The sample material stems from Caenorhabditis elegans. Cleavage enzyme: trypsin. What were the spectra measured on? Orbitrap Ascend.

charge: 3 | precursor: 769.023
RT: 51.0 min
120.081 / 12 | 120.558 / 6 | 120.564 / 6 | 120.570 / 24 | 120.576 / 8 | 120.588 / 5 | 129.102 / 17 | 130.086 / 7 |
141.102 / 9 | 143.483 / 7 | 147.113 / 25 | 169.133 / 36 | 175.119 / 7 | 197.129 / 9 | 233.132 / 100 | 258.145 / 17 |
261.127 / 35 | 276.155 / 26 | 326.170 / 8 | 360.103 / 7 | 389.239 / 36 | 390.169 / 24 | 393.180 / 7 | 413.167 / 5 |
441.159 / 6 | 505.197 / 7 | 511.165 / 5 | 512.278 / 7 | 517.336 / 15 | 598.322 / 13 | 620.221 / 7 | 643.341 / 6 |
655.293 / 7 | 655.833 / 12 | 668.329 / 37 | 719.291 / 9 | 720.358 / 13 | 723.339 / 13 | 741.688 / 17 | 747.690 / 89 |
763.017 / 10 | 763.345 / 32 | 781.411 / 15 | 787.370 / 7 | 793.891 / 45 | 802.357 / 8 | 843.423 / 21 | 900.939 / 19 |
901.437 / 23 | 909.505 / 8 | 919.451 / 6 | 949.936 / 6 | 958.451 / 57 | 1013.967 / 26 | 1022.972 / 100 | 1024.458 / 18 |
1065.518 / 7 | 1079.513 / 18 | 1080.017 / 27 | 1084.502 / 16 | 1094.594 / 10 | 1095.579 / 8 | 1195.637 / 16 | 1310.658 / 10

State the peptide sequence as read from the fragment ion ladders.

The neutral mass of the precursor (m/z 769.023, 3+) is 2304.047 Da.

y series, read from the C-terminus, starting from water plus a proton (19.018):
y1 147.113: +128.095 = K
y2 276.155: +129.042 = E
y3 389.239: +113.084 = L/I
y4 517.336: +128.097 = K
y5 668.329: +150.993 = C(+47.98)
y6 781.411: +113.082 = L/I
y7 909.505: +128.094 = K
y9 1094.594: +185.089 = a gap, perhaps A + N, or G + Q
y10 1195.637: +101.043 = T
y11 1310.658: +115.021 = D
Whole peptide (MH+) minus the last y ion: 994.40 = a stretch of undetermined residues

b ladder as read from the N-terminus, with a proton (1.007) as the base:
b2 261.127: +260.120 = a gap, perhaps L/I + M(+15.99), or P + Y
b3 390.169: +129.042 = E
b4 505.197: +115.028 = D
b5 620.221: +115.024 = D
b6 719.291: +99.070 = V

Joining the ladders at b 719.291 and y 1310.658: 276.11 = a gap, perhaps E + F

Combined: <260.120>EDDV<276.11>DT<185.089>KLC(+47.98)KLEK. These steps give only the mass of each gap. I and L are not distinguished.

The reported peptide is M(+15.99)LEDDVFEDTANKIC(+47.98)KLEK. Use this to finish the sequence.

- M(+15.99)L: calculated 260.119, observed 260.120
- FE: calculated 276.111, observed 276.11
- AN: calculated 185.080, observed 185.089
Peptide mass: 2304.050 Da (calculated).

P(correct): 0.90
Peaks accounted for: 1022.97 [y17^2+] | 233.13 [a2] | 747.69 [precursor-CH4SO^3+] | 958.45 [y16^2+] | 793.89 [y13^2+] | 668.33 [y5] | 389.24 [y3] | 261.13 [b2] | 763.35 [precursor-NH3^3+] | 1080.02 [y18^2+ M+1] | 1013.97 [y17-H2O^2+] | 276.16 [y2] | 147.11 [y1] | 390.17 [b3] | 901.44 [y15^2+ M+1] | 843.42 [y14^2+] | 900.94 [y15^2+] | 1079.51 [y18^2+] | 129.10 [y1-H2O] | 258.15 [y2-H2O] | 1195.64 [y10] | 781.41 [y6] | 517.34 [y4] | 720.36 [y12^2+] | 598.32 [y10^2+] | 120.08 [immonium F] | 655.83 [y11^2+] | 1094.59 [y9] | 1310.66 [y11] | 763.02 [precursor-H2O^3+] | 719.29 [b6] | 197.13 [b2-CH4SO] | 909.51 [y7] | 802.36 [b7-CH4SO] | 326.17 [b3-CH4SO] | 505.20 [b4] | 655.29 [b6-CH4SO] | 512.28 [y8^2+] | 130.09 [y1-NH3] | 360.10 [int. EDD] | 620.22 [b5] | 393.18 [int. KIC(+47.98)] | 949.94 [y16-NH3^2+]